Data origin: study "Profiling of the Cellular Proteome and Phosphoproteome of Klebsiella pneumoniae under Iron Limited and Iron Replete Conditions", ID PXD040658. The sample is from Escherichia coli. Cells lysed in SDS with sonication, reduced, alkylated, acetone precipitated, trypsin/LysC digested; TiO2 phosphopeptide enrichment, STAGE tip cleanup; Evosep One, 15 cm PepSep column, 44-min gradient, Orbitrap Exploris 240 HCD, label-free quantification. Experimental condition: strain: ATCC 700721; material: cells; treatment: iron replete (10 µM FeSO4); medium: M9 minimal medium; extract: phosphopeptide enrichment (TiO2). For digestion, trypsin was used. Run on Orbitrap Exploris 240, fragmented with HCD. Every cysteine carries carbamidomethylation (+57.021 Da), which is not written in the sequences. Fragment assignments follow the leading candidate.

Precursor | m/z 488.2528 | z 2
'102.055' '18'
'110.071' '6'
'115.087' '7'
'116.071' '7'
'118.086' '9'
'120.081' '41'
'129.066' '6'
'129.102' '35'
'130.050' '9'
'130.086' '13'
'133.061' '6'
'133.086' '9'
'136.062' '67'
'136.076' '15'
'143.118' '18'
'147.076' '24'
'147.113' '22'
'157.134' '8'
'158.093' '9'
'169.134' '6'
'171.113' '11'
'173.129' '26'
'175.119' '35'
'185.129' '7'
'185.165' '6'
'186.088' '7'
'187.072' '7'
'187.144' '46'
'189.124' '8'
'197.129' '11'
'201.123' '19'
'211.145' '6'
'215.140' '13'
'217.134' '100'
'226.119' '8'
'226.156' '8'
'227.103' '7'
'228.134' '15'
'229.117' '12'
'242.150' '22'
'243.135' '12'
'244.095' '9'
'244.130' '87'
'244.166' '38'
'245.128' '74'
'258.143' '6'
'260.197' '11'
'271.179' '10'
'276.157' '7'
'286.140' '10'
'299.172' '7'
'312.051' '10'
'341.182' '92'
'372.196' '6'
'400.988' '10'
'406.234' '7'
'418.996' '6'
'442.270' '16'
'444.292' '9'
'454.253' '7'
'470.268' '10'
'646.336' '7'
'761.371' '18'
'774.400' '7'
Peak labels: 147.11 y1; 276.16 y2; 761.37 y6; 215.14 b2; 129.10 y1-H2O; 130.09 y1-NH3; 258.14 y2-H2O; 197.13 b2-H2O; 187.14 a2; 102.06 immonium E
Top hit: TLDQLEEK, 90%
PTMs: none
Precursor mass error: -1.0 ppm
Explained intensity: 16%
Bonds covered: 3 of 7
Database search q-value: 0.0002
Protein: Transcriptional regulator SlyA (slyA, P0A8W3)
Protein's organism: Escherichia coli